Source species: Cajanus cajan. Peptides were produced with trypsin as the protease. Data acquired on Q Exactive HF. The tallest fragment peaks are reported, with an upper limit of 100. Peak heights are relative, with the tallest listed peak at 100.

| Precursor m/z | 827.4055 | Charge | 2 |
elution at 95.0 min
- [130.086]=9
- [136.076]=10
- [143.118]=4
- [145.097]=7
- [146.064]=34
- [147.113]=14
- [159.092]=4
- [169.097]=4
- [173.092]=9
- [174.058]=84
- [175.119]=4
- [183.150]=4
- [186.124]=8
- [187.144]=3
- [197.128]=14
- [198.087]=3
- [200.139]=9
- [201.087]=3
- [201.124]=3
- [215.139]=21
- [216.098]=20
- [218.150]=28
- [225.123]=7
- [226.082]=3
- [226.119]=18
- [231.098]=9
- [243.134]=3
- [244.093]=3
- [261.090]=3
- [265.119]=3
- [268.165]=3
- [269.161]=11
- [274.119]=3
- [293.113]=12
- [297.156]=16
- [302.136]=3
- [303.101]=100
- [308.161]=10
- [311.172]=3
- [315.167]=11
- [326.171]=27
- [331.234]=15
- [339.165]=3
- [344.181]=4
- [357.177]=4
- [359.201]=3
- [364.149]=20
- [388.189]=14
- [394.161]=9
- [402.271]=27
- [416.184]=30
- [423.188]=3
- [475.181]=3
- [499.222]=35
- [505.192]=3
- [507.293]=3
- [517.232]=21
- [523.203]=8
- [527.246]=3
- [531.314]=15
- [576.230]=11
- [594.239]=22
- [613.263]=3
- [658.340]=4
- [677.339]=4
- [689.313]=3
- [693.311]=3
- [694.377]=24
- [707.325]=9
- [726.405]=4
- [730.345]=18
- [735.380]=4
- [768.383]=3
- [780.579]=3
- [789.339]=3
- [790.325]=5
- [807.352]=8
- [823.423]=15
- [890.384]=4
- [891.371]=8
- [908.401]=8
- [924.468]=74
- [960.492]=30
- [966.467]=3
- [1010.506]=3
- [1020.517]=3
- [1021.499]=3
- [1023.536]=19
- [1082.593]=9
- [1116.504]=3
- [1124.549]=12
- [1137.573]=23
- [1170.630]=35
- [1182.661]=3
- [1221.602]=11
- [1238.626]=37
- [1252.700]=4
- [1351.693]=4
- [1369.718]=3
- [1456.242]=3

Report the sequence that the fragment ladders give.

The precursor is at m/z 827.4055, its charge is 2+, and its neutral mass is 1652.796 Da.

Start at 19.018 (water plus a proton) and follow the y series from the C-terminus:
y1 147.113: +128.095 = K
y2 218.150: +71.037 = A
y3 331.234: +113.084 = L/I
y4 402.271: +71.037 = A
y5 531.314: +129.043 = E
y6 694.377: +163.063 = Y
y7 823.423: +129.046 = E
y8 924.468: +101.045 = T
y9 1023.536: +99.068 = V
y10 1137.573: +114.037 = N
y11 1238.626: +101.053 = T
Difference between MH+ and the last y ion: 415.18 = a stretch of undetermined residues

b series | from N-terminus | start H+ (1.007):
b1 174.058: +173.051 = M with the terminal +42.01
b2 303.101: +129.043 = E
b3 416.184: +113.083 = L/I
b4 517.232: +101.048 = T
b6 730.345: +213.113 = a gap (could be G + R, or N + V, in either order)

The match is [+42.0106]-MEITNVTEYEAIAK (calculated mass 1652.797 Da). The steps do not tell L from I, so the letters chosen there are not shown by the ladders.

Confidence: 99%
Interpreted peaks: 147.113 y1; 218.150 y2; 331.234 y3; 402.271 y4; 531.314 y5; 694.377 y6; 823.423 y7; 924.468 y8; 1023.536 y9; 1137.573 y10; 1238.626 y11; 174.058 b1; 303.101 b2; 416.184 b3; 517.232 b4; 730.345 b6; 130.086 y1-NH3; 200.139 y2-H2O; 201.124 y2-NH3; 1221.602 y11-NH3; 499.222 b4-H2O; 613.263 b5-H2O; 146.064 a1; 388.189 a3; 173.092 internal EA-CO; 187.144 internal IT-CO; 197.128 internal IT-H2O; 198.087 internal TN-H2O; 201.087 internal EA; 215.139 internal IT; 216.098 internal TN; 225.123 internal EI-H2O; 231.098 internal TE; 243.134 internal EI; 265.119 internal EY-CO; 293.113 internal EY; 297.156 internal TNV-H2O; 315.167 internal TNV; 326.171 internal EIT-H2O; 344.181 internal EIT; 364.149 internal YEA; 394.161 internal TEY; 523.203 internal TEYE; 136.076 immonium Y